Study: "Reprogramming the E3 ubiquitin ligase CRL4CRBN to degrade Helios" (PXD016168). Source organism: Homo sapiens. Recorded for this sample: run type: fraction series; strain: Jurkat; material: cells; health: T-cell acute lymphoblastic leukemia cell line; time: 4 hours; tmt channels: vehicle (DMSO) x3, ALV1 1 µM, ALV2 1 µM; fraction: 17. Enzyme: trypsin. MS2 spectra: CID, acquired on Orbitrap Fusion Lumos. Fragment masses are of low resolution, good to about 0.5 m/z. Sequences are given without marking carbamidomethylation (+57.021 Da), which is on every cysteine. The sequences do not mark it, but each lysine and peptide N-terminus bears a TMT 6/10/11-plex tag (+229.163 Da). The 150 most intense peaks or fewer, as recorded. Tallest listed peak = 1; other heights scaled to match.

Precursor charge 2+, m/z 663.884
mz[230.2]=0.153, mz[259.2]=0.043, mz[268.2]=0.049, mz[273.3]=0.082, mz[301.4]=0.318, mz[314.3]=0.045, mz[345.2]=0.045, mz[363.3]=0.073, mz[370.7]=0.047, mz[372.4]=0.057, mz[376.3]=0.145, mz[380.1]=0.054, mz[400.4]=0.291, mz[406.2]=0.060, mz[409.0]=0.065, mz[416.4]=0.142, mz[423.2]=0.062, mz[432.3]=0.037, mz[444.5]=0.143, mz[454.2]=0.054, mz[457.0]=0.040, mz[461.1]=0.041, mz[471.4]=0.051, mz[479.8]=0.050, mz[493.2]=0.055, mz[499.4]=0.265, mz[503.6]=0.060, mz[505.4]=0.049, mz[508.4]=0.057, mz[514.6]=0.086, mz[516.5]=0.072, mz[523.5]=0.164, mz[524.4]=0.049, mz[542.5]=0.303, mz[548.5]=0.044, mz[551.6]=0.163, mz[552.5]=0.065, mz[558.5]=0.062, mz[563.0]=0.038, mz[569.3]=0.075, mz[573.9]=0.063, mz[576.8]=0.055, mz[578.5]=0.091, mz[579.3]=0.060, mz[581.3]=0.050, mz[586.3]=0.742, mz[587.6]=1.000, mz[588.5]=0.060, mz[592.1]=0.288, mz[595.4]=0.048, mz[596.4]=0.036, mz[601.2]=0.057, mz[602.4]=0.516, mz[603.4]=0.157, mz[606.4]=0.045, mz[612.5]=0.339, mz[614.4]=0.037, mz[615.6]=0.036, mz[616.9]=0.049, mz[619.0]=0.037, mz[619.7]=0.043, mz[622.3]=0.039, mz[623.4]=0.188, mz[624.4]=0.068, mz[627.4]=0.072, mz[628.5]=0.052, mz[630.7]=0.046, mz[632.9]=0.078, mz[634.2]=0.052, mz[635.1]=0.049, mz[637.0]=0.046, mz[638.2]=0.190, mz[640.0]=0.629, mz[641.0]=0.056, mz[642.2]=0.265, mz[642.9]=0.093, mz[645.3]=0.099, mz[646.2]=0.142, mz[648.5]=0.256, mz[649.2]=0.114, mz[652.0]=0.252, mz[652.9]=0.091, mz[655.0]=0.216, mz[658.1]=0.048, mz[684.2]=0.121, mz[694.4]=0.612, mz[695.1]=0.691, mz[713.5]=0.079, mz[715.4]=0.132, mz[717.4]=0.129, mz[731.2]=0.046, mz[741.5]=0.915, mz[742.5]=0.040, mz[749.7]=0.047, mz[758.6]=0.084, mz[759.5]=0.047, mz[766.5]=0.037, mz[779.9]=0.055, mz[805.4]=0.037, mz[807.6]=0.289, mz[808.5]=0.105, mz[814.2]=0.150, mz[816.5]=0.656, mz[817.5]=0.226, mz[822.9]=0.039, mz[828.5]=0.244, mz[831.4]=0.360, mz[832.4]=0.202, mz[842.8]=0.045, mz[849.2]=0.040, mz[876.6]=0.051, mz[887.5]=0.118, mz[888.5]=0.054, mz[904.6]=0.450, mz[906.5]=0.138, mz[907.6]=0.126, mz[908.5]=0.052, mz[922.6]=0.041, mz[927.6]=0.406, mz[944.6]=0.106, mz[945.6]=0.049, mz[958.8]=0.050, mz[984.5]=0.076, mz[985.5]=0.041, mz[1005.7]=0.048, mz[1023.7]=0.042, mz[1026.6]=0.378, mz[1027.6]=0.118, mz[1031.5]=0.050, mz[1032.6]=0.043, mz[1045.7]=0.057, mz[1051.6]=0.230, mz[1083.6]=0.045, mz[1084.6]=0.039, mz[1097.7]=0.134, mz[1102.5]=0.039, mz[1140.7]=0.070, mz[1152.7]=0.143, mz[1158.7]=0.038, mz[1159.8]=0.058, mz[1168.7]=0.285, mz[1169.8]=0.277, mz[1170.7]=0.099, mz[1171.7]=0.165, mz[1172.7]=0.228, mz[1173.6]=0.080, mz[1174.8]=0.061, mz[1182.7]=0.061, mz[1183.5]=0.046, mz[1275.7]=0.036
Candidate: AVVLEYFTR
Confidence: 99%
Elemental formula: C60[13C]4H100N13[15N]O16
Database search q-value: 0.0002
Taxon: Homo sapiens
Annotation:
y2-NH3 259.2
a1 273.3
b1 301.4
a2 372.4
b2 400.4
y3 423.2
a3 471.4
b3 499.4
y4-NH3 569.3
y4 586.3
b4 612.5
prec-H2O 2+ 655.0
y5 715.4
b5 741.5
b5 isotope 742.5
y6 828.5
b6 904.6
y7 927.6
y8 1026.6
y8 isotope 1027.6
b7 1051.6
b8 1152.7